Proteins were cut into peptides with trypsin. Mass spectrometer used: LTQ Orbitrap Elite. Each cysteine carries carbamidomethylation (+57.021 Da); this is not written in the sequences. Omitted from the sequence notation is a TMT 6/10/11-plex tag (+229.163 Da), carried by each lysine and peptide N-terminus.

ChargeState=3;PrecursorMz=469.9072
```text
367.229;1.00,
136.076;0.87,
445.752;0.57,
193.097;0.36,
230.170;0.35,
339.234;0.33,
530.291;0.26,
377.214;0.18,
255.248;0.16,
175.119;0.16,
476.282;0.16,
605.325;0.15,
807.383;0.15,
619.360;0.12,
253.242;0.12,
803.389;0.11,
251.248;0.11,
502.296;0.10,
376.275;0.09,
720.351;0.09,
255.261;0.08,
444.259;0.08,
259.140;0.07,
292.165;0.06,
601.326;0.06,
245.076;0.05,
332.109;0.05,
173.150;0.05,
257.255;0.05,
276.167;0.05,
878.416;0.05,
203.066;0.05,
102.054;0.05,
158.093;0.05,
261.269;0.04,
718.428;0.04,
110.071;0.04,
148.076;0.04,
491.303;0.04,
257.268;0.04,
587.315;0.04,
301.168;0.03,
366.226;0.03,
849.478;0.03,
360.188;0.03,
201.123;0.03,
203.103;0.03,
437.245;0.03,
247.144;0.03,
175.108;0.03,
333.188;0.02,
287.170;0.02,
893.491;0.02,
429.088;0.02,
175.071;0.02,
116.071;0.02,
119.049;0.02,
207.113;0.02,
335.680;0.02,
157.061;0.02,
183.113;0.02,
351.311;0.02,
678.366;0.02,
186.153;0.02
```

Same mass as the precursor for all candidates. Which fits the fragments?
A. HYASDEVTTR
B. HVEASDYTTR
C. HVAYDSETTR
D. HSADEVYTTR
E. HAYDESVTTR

A, which is HYASDEVTTR. Matched b and y ions stand at 13 for A, 4 for B, 4 for C, 4 for D and 8 for E.

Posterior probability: 0.99
Peak annotations:
b1+	367.229
imm. Y	136.076
cleaved tag	230.170
a1+	339.234
b2+	530.291
y3+	377.214
y1+	175.119
y4+	476.282
y5+	605.325
y7+	807.383
b5+	803.389
a2+	502.296
y6+	720.351
y2-NH3+	259.140
b3-H2O++	292.165
b3+	601.326
internal DE	245.076
internal SDE	332.109
y2+	276.167
y8+	878.416
internal SD	203.066
imm. E	102.054
y1-NH3+	158.093
imm. H	110.071
y5-H2O+	587.315
b3++	301.168
y3-NH3+	360.188
internal VT	201.123
internal TT	203.103
internal TT-CO	175.108
internal SD-CO	175.071
b4-H2O++	335.680
internal VT-H2O	183.113